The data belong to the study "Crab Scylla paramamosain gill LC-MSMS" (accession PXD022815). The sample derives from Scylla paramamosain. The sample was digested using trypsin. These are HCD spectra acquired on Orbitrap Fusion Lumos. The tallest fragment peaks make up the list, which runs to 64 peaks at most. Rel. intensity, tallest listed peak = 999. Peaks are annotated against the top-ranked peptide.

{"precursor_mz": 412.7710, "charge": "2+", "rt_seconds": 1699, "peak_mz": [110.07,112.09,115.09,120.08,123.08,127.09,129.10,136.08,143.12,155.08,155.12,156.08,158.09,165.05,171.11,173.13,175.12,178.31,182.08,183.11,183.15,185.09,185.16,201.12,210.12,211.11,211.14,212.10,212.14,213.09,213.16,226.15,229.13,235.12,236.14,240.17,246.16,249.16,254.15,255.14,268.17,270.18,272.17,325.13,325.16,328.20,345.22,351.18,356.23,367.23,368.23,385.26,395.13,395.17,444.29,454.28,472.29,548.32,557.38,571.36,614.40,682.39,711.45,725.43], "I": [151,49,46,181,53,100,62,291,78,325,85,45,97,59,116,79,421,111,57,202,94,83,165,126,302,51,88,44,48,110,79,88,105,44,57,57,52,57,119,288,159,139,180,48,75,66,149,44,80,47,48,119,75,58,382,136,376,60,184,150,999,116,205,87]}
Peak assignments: 112.09: immonium R-NH3; 158.09: y1-NH3; 175.12: y1; 183.15: a2; 211.14: b2; 229.13: y2-NH3; 240.17: a3; 246.16: y2; 268.17: b3; 270.18: internal GIV; 328.20: y3-NH3; 345.22: y3; 356.23: y7++; 367.23: internal PGIV; 444.29: y4; 557.38: y5; 614.40: y6; 711.45: y7
Rank 1: LPGIVVAR
Conf.: 0.99
Formula: C38H69N11O9
Precursor error: -0.6 ppm
Explained intensity: 39%
Cleavages seen: 7 of 7
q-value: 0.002
Precursor neutral mass: 823.527 Da
Stretches of unproven order: none